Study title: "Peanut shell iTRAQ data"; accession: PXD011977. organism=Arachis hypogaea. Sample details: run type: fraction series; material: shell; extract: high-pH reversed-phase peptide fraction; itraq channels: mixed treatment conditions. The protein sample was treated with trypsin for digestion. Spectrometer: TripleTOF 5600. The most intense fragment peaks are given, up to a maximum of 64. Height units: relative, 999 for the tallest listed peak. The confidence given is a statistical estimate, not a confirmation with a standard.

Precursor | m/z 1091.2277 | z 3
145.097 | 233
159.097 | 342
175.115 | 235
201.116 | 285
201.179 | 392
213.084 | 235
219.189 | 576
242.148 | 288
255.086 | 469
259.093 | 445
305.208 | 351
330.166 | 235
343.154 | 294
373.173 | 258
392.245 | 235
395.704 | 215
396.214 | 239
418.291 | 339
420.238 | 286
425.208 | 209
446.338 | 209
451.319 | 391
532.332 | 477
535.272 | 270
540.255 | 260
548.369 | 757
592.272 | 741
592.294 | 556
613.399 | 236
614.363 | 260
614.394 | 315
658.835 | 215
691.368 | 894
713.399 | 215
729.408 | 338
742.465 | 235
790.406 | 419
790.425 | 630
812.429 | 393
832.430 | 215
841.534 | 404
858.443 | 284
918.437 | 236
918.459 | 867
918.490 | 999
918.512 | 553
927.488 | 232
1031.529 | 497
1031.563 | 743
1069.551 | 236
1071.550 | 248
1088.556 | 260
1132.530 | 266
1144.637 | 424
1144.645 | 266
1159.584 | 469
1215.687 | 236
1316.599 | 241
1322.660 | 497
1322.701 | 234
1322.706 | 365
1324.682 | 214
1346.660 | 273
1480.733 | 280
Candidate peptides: {"[iTRAQ8plex]-DGDVVQIIAGAANDPSVWATEEDYK[iTRAQ8plex]": 0.99}
Modifications: an iTRAQ 8-plex tag on the N-terminus and an iTRAQ 8-plex tag on K25 | Mass error: +3.3 ppm | Bond coverage: 14 of 24 | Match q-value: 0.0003 | Source protein: C3H1-type domain-containing protein (Ahy_Scaffold1g107432, A0A444WVS8) | Observed mass: 3270.661 Da | Order not fixed by the main ion series: G2-D3, G10-W18, T20-E21
Interpreted peaks: 451.319: y1 | 614.394: y2 | 729.408: y3 | 858.443: y4 | 1088.556: y6 | 1159.584: y7 | 420.238: b1 | 592.294: b3 | 691.368: b4 | 790.425: b5 | 918.490: b6 | 1031.563: b7 | 1144.645: b8 | 1215.687: b9 | 392.245: a1